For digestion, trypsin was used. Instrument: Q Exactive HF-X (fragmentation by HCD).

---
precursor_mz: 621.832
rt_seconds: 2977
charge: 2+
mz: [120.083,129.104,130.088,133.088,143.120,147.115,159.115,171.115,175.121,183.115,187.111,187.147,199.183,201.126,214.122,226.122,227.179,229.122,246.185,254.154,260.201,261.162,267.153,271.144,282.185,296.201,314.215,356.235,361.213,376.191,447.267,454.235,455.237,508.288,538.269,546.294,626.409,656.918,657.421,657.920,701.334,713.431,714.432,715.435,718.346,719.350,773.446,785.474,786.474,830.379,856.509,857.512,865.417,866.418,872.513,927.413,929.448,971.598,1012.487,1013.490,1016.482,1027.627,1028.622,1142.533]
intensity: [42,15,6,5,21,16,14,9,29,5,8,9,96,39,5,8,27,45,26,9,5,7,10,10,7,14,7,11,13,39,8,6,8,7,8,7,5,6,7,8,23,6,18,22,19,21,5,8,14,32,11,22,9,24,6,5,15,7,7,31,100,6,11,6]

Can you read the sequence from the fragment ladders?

The precursor m/z of 621.832 at charge 2+ translates to a neutral mass of 1241.649 Da.

y ions read from the C-terminal end; the starting point is water plus a proton (19.018):
y1 175.121: +156.103 = R
y? 538.269: +363.148 = a gap that this step does not resolve
y? 701.334: +163.065 = Y
y? 830.379: +129.045 = E
y? 929.448: +99.069 = V
y? 1016.482: +87.034 = S
Whole peptide (MH+) minus the last y ion: 226.17 = possibly L/I + L/I

b ladder as read from the N-terminus, with a proton (1.007) as the base:
b2 227.179: +226.172 = possibly L/I + L/I
b3 314.215: +87.036 = S

Together the steps give [226.172 Da]SVEY[363.148 Da]R, with each open stretch written as its mass.

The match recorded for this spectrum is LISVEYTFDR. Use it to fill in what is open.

The gap of 226.172 is LI, calculated 226.168.
The gap of 363.148 is TFD, calculated 363.143.
The peptide's calculated mass is 1241.629 Da.

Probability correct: 99%
Labelled peaks: immonium F (120.083); y1 (175.121); a2 (199.183); b2 (227.179); b3-H2O (296.201); b3 (314.215); y4 (538.269); y5 (701.334); y6 (830.379); y7 (929.448); y8 (1016.482)